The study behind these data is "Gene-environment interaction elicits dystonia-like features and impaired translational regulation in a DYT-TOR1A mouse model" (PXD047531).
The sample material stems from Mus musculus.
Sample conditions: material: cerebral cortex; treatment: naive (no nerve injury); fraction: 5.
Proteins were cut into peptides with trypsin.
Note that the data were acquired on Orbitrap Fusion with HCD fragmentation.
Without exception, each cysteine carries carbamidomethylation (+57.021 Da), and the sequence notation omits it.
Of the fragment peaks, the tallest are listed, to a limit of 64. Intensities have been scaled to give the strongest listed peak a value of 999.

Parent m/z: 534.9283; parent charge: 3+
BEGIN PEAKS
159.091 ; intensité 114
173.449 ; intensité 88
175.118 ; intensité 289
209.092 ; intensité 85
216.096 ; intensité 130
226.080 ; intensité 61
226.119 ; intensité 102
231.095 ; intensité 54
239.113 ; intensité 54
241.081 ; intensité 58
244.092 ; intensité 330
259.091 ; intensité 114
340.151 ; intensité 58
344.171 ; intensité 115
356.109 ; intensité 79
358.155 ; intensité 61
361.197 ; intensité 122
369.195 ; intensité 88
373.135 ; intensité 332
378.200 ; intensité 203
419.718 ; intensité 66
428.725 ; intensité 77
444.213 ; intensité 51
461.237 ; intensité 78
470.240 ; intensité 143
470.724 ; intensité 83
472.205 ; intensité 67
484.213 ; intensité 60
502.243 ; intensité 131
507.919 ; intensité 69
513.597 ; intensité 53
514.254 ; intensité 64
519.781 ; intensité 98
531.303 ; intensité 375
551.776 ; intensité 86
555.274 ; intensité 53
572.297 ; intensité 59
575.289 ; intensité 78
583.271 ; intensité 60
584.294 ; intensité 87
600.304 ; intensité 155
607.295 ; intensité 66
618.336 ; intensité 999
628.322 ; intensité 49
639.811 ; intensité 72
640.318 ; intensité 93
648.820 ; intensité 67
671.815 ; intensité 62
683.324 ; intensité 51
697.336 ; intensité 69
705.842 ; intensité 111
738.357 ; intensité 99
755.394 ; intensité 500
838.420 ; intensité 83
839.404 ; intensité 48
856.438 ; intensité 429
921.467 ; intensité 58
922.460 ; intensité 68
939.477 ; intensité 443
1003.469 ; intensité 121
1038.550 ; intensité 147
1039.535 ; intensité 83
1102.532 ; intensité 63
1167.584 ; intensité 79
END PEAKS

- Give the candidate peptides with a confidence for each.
  * KNEEVM(+15.99)THSGLWR: 0.99

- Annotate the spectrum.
  618.336 -> y5, 755.394 -> y6, 939.477 -> y8-CH4SO, 856.438 -> y7, 531.303 -> y4, 373.135 -> int NEE, 244.092 -> int NE, 175.118 -> y1, 378.200 -> y6 2+, 600.304 -> b5, 1038.550 -> y9-CH4SO, 470.240 -> y8-CH4SO 2+, 502.243 -> y8 2+, 216.096 -> int NE-CO, 361.197 -> y2, 1003.469 -> y8, 344.171 -> y2-NH3, 259.091 -> int EE, 159.091 -> W immonium, 226.119 -> b2-NH3, 738.357 -> y6-NH3, 369.195 -> y6-H2O 2+, 551.776 -> y9 2+, 838.420 -> y7-H2O, 1167.584 -> y10-CH4SO, 428.725 -> y7 2+, 472.205 -> int NEEV, 419.718 -> y7-H2O 2+, 607.295 -> y10-H2O 2+, 1102.532 -> y9, 671.815 -> y11-H2O 2+, 226.080 -> int NE-H2O, 583.271 -> b5-NH3, 484.213 -> b4-NH3, 241.081 -> int EE-H2O, 239.113 -> int TH, 231.095 -> int EE-CO, 513.597 -> precursor-CH4SO 3+, 839.404 -> y7-NH3

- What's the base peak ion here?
  The peak at m/z 618.336 comes from y5, that is, the last 5 residues (SGLWR), charge 1+.

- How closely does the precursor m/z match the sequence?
  Referenced to the computed m/z of 534.9280, the error is +0.7 ppm.

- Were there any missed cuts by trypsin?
  Yes; the enzyme missed 1, after K1.

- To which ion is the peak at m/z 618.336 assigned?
  The peak at m/z 618.336 is y5: the last 5 residues (SGLWR), charge 1+.